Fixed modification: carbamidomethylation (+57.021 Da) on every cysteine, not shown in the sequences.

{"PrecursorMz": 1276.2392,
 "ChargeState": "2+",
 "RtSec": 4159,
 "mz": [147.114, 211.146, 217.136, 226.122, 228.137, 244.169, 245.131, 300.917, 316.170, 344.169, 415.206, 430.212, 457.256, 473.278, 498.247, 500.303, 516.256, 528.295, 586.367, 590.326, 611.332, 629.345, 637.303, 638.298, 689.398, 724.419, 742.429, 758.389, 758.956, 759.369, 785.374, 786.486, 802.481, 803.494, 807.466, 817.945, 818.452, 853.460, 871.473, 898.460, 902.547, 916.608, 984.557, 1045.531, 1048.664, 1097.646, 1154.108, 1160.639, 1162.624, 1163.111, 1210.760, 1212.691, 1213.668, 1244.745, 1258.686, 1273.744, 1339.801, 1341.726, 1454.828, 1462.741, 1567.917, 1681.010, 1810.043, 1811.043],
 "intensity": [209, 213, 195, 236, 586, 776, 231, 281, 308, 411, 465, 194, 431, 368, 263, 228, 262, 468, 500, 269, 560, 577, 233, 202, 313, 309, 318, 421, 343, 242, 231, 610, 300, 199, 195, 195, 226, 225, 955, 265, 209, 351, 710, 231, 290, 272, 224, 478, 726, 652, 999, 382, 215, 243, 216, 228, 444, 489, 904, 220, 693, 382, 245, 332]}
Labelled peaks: 147.11 -> y1, 244.17 -> y2, 473.28 -> y4, 586.37 -> y5, 786.49 -> y7, 1210.76 -> y11, 1339.80 -> y12, 1454.83 -> y13, 1567.92 -> y14, 1681.01 -> y15, 1810.04 -> y16, 211.15 -> b2, 457.26 -> b4, 528.30 -> b5, 629.35 -> b6, 742.43 -> b7, 871.47 -> b8, 984.56 -> b9, 1097.65 -> b10, 1212.69 -> b11, 1341.73 -> b12, 611.33 -> b6-H2O, 724.42 -> b7-H2O, 853.46 -> b8-H2O, 226.12 -> int. QP, 344.17 -> int. PVM[+15.9949], 415.21 -> int. PVM[+15.9949]A, 516.26 -> int. PVM[+15.9949]AT, 1811.04 -> y16 M+1
Best match: LPVM[+15.9949]ATLELLDEPTLISILTQPK
Confidence in the match: very high, 99%
Competing matches: -
PTMs: oxidation on M4; Calculated monoisotopic mass: 2550.4230 Da; Precursor mass error: +16.0 ppm; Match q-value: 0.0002; Protein's organism: Brochothrix thermosphacta; Observed mass: 2550.464 Da; Order taken from the database: L1-P2, V3-M4, P13-I16, S17-I18, T20-Q21

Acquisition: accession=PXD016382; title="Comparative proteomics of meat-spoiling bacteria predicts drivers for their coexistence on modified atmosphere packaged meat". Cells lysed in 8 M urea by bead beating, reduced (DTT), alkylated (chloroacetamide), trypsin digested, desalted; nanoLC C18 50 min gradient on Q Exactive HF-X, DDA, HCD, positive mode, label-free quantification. Conditions of this sample: material: bacterial cells; medium: meat simulation medium; time: exponential growth phase. Proteins were proteolysed with trypsin. The fragmentation method was HCD, and the measurements were made on Q Exactive HF-X.